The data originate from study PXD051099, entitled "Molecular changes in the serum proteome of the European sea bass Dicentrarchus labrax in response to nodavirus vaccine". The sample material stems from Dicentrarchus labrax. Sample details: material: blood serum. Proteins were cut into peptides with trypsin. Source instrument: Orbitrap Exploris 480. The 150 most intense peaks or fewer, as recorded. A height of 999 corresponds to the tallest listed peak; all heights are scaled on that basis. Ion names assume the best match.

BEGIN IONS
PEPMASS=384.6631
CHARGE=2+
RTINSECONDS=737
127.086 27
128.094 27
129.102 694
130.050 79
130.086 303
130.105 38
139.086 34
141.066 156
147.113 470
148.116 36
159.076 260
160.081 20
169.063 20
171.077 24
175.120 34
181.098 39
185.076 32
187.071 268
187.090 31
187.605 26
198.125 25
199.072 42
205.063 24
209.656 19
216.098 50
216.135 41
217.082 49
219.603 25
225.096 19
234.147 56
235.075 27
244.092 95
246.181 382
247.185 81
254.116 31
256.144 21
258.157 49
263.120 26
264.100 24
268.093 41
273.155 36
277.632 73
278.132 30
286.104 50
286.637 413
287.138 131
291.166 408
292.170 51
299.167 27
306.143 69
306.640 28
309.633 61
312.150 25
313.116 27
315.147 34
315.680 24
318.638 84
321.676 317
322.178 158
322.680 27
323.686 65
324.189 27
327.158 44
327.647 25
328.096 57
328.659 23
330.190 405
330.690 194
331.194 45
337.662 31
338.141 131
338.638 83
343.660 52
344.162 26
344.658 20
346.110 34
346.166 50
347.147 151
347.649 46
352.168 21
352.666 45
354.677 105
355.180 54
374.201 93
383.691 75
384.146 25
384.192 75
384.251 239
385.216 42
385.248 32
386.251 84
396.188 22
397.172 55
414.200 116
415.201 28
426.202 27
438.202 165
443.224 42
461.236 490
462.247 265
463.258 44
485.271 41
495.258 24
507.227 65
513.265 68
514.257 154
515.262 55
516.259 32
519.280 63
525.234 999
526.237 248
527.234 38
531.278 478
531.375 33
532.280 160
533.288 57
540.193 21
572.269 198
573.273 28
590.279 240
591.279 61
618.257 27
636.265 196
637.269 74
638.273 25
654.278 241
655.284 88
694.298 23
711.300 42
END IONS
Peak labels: 129.102 y1-18 | 130.086 y1-17 | 130.105 y1-18 isotope | 147.113 y1 | 148.116 y1 isotope | 187.605 y4-64(2+) | 216.098 a3 | 216.135 y2-18 | 219.603 y4(2+) | 234.147 y2 | 244.092 b3 | 254.116 y5-18(2+) | 263.120 y5(2+) | 273.155 y3-18 | 291.166 y3 | 292.170 y3 isotope | 313.116 b4-18 | 318.638 y6-18(2+) | 347.147 y7-18(2+) | 347.649 y7-18(2+) isotope | 352.666 prec-64(2+) | 374.201 y4-64 | 438.202 y4 | 461.236 y5-64 | 507.227 y5-18 | 525.234 y5 | 526.237 y5 isotope | 590.279 y6-64 | 591.279 y6-64 isotope | 636.265 y6-18 | 637.269 y6-18 isotope | 638.273 y6-18 2nd isotope | 654.278 y6 | 655.284 y6 isotope | 711.300 y7
Top candidate: GGESM[Oxidation]GSK 0.99
PTMs: oxidation on M5
Share of listed intensity explained: 44%
Bond coverage: 7 of 7
Organism: Dicentrarchus labrax
Precursor neutral mass: 767.312 Da